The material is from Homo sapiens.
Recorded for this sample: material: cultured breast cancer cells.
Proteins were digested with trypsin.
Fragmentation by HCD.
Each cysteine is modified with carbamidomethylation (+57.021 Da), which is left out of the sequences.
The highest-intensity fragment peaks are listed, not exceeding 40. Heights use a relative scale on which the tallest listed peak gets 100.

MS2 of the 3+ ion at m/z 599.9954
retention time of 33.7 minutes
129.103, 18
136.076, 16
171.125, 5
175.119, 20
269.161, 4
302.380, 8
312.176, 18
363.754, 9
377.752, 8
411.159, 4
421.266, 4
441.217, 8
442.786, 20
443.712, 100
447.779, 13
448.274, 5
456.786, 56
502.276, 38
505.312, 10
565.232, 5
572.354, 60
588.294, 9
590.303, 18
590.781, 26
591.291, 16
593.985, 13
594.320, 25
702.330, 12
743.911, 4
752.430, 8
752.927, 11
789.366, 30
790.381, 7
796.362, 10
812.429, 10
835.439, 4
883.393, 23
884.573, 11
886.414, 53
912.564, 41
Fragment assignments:
| m/z | ion |
|---|---|
| 443.712 | y7^2 |
| 456.786 | b8^2 |
| 886.414 | y7 |
| 912.564 | b8 |
| 789.366 | y6 |
| 594.320 | parent-17^3 |
| 175.119 | y1 |
| 129.103 | b2^2 |
| 312.176 | y2 |
| 593.985 | parent-18^3 |
| 447.779 | b8-18^2 |
| 702.330 | y5 |
| 884.573 | a8 |
| 505.312 | b9^2 |
| 812.429 | b14^2 |
| 588.294 | y4 |
| 377.752 | b6^2 |
| 441.217 | y3 |
| 448.274 | b8-17^2 |
| 421.266 | b7^2 |
| 835.439 | y14^2 |
| 743.911 | b13^2 |
Best candidate: KKRVEISAPSNFEHR
Estimated probability: 0.99
Calculated monoisotopic mass: 1796.9646 Da | Mass error: -0.1 ppm | Explained intensity: 62% | Bonds covered: 11 of 14 | Protein: Serine/threonine-protein kinase PAK 4 (PAK4, O96013) | Taxon: Homo sapiens | Neutral mass: 1796.964 Da | Residues the ladder does not order: R3-I6